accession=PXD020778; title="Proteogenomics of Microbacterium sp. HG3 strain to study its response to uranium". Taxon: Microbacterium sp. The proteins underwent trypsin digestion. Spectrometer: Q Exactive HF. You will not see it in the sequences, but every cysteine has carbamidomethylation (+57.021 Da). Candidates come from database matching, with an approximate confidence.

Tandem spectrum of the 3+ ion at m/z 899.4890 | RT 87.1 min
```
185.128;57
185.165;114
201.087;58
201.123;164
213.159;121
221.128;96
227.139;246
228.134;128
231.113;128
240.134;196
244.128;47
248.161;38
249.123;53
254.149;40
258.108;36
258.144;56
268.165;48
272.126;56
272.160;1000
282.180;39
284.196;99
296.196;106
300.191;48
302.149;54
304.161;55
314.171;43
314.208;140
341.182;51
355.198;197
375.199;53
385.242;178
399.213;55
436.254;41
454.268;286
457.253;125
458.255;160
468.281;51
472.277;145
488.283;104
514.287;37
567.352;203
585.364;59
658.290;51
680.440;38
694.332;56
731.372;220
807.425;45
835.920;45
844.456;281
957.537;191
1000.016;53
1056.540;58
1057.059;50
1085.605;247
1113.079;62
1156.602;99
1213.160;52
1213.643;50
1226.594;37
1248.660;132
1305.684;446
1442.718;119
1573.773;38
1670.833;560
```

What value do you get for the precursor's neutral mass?
Applying (m/z − 1.00728) × 3 yields 2695.445 Da.

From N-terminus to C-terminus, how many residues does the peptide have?
Its length is 24 residues.

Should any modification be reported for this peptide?
No, none.

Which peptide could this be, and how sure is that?
TAVLSLLAEKPMHGYQIINEIAER (98%)

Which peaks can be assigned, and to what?
185.128 [internal-LA] | 185.165 [internal-VL-CO] | 201.087 [internal-AE] | 201.123 [internal-LS] | 213.159 [internal-VL] | 228.134 [internal-IN] | 240.134 [internal-EK-H2O] | 254.149 [b3-H2O] | 258.144 [internal-EK] | 272.160 [b3] | 282.180 [internal-VLS-H2O] | 284.196 [internal-AVL] | 296.196 [internal-LSL-H2O] | 300.191 [internal-VLS] | 304.161 [y2] | 314.171 [internal-LAE] | 314.208 [internal-LSL] | 355.198 [internal-EKP] | 375.199 [y3] | 385.242 [b4] | 454.268 [b5-H2O] | 472.277 [b5] | 488.283 [y4] | 567.352 [b6-H2O] | 585.364 [b6] | 680.440 [b7-H2O] | 731.372 [y6] | 835.920 [y14^2] | 844.456 [y7] | 957.537 [y8] | 1000.016 [y17^2] | 1056.540 [y18^2] | 1085.605 [y9] | 1113.079 [y19^2] | 1156.602 [y20^2] | 1213.160 [y21^2] | 1248.660 [y10] | 1305.684 [y11] | 1442.718 [y12] | 1573.773 [y13] | 1670.833 [y14]

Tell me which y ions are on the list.
y2, y3, y4, y6, y7, y8, y9, y10, y11, y12, y13, y14, y17, y18, y19, y20 and y21.

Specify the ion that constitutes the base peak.
m/z 272.160 is labelled b3, which refers to the first 3 residues (TAV), charge 1+.

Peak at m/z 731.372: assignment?
The ion at m/z 731.372 is y6, corresponding to the last 6 residues (NEIAER), charge 1+.